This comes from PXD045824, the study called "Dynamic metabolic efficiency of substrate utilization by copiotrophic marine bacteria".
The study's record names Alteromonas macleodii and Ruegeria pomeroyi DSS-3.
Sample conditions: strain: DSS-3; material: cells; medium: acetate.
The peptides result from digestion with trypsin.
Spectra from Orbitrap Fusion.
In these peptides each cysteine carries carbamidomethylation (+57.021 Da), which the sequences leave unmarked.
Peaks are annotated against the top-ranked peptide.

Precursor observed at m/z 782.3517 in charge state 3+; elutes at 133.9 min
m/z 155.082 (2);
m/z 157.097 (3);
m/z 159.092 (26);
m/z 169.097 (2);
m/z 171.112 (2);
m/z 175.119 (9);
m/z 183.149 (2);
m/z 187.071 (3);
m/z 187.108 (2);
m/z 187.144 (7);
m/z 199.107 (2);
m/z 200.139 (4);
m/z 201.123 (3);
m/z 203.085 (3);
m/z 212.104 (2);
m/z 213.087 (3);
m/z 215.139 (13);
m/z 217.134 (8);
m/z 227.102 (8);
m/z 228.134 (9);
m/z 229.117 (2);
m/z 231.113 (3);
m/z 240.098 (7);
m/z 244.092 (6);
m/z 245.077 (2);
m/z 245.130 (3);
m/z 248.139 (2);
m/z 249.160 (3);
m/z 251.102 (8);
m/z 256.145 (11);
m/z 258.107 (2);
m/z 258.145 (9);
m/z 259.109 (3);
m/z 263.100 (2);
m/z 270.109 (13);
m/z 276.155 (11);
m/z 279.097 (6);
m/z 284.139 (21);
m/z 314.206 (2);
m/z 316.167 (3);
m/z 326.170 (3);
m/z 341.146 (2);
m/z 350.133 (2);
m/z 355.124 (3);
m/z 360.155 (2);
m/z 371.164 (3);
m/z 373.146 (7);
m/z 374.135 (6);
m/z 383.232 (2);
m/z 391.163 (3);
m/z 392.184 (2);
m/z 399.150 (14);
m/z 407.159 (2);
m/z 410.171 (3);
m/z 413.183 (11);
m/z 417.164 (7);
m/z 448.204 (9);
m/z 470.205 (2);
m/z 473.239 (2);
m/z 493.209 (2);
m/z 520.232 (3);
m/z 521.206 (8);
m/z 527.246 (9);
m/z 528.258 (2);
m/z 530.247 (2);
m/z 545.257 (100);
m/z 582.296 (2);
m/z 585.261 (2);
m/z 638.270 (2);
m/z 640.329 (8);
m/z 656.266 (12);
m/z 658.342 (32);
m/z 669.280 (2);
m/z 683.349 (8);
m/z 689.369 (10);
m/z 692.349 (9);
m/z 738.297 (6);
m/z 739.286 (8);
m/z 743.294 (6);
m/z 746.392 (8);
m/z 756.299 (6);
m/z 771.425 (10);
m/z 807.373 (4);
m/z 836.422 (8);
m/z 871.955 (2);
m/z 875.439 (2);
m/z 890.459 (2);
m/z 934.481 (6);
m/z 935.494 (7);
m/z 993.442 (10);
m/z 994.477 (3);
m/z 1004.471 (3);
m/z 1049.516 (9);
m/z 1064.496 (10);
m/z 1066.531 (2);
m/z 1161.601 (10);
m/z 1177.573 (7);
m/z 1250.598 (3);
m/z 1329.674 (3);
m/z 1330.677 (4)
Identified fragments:
y2 +EK 276.155
y4 +GD 448.204
y5 +P 545.257
y6 +L 658.342
y7 +I 771.425
y8 +Y 934.481
y9 +D 1049.516
y11 +GA 1177.573
b3 +QFD 391.163
b6 +FMS 756.299
y2-H2O 258.145
y5-H2O 527.246
y6-H2O 640.329
b2-NH3 259.109
b3-H2O 373.146
b3-NH3 374.135
b4-NH3 521.206
b6-H2O 738.297
a2 248.139
int. PG 155.082
int. EG 187.071
int. EGA-H2O 240.098
int. GAD 244.092
int. DE 245.077
int. DY-CO 251.102
int. PW-CO 256.145
int. EGA 258.107
int. PGD 270.109
int. DY 279.097
int. PW 284.139
int. ADY 350.133
int. DYI 392.184
int. PGDE 399.150
int. GADY 407.159
int. FDF 410.171
int. PWE 413.183
int. PWEG 470.205
int. PWEGAD 656.266
imm W 159.092
Best hit: QFDFMSPWEGADYILPGDEK [0.99]
PTMs: none
Precursor error: -1.1 ppm
Share of listed intensity explained: 61%
Cleavages seen: 10 of 19
Probably mixed in: AMLVIDMPFASYEEGPAQAFR, charge 3, m/z 781.71; its peaks: y1 175.119, b2 203.085, b3 316.167, y6 689.369, y7 746.392, y8 875.439